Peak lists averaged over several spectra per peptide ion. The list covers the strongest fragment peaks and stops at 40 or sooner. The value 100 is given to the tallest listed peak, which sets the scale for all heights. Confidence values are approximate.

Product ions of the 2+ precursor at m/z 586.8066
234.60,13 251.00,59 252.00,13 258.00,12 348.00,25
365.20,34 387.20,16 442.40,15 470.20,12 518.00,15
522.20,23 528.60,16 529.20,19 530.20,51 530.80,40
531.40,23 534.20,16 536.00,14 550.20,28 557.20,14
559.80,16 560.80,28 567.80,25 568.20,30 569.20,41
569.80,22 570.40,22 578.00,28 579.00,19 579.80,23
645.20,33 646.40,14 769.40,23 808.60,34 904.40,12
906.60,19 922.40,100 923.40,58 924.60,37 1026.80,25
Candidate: IHNYGAIQEK (99%)
Molecular formula: C52H81N15O16
Calculated monoisotopic mass: 1171.5986 Da
Share of listed intensity explained: 47%
Backbone bonds with an ion: 5 of 9
Stretches of unproven order: G5-I7, Q8-K10
Ions assigned:
645.20 → y6+
808.60 → y7+
922.40 → y8+
530.20 → y9++
251.00 → b2+
365.20 → b3+
769.40 → b7+
387.20 → y3-NH3+
904.40 → y8-H2O+
348.00 → b3-NH3+
568.20 → b5-NH3+
578.00 → prec-H2O++
923.40 → y8+ iso1

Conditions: Sample origin: Danio rerio. Precursor fragmentation: CID. Fragments were measured at unit resolution, so match them within 0.5 m/z.